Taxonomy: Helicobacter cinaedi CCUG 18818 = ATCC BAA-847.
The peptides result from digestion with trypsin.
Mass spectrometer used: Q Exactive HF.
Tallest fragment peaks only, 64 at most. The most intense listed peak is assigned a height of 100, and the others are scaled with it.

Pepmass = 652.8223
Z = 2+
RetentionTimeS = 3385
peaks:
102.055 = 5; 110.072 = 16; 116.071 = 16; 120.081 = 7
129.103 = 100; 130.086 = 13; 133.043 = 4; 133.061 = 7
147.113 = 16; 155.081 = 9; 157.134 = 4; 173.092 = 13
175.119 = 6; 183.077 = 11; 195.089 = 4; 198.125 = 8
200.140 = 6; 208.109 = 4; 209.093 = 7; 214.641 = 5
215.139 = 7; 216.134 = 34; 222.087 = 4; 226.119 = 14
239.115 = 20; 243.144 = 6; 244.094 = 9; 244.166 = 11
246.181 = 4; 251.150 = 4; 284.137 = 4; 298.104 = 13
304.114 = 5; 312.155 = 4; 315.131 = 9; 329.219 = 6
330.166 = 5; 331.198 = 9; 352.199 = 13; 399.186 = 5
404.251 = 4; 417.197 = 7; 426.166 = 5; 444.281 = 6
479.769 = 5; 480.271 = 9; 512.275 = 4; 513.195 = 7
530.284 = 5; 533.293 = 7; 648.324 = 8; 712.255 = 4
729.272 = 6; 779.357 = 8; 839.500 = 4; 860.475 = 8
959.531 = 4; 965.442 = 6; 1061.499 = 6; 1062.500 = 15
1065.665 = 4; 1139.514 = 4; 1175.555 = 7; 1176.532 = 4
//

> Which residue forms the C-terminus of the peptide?
K = lysine.

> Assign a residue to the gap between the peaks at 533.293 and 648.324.
A difference of 115.031 is observed; it matches asparagine (N) with deamidation, residue mass 115.027.

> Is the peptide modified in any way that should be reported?
Yes, deamidation on N6.

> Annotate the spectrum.
y1+ +K: 147.11
y4+ +GSI: 404.25
y5+ +E: 533.29
y6+ +N[Deamidated]: 648.32
y7+ +M: 779.36
y8+ +W: 965.44
y9+ +P: 1062.50
y10+ +N: 1176.53
b2+ +KN: 243.14
y1-H2O+: 129.10
y1-NH3+: 130.09
y3-H2O+: 329.22
b2-NH3+: 226.12
imm E: 102.06

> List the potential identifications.
KNPWMN[Deamidated]EGSIK (prob. 0.99)

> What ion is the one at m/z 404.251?
m/z 404.251 is assigned as y4+, that is, the last 4 residues (GSIK), charge 1+.